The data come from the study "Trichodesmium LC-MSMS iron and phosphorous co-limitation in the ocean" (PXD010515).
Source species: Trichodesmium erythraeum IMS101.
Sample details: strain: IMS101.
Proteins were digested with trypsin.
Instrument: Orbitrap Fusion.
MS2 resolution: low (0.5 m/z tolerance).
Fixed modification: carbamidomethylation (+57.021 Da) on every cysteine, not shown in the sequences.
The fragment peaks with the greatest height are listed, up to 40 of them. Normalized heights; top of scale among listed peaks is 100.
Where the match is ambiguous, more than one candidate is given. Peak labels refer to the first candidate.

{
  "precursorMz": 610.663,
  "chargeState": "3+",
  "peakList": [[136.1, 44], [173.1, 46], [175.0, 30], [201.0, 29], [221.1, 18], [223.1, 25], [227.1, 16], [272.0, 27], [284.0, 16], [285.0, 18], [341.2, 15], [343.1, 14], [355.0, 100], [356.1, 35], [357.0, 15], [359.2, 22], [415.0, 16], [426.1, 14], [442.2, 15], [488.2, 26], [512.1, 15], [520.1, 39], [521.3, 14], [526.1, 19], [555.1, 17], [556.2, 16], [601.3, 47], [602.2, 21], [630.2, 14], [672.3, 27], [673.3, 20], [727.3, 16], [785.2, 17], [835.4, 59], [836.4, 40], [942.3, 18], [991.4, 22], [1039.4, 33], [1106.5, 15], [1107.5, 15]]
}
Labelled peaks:
| m/z | ion |
|---|---|
| 175.0 | y1+ |
| 359.2 | y3+ |
| 488.2 | y4+ |
| 601.3 | y5+ |
| 672.3 | y6+ |
| 835.4 | y7+ |
| 991.4 | y9+ |
| 1106.5 | y10+ |
| 201.0 | b2+ |
| 272.0 | b3+ |
| 442.2 | b5+ |
| 341.2 | y3-H2O+ |
| 727.3 | b15-H2O++ |
| 173.1 | a2+ |
| 136.1 | imm Y |
| 602.2 | y5+ M+1 |
| 836.4 | y7+ M+1 |
Rank 1: SIAIGNPADGVYALELAR [0.99]
Modified residues: none; Chemical formula: C81H132N22O26; Calculated mass: 1828.9683 Da; Explained intensity: 49%; Bond coverage: 11 of 17; Precursor neutral mass: 1828.967 Da; Order not fixed by the main ion series: S1-I2, I4-G5, N6-A8, G10-V11, L16-A17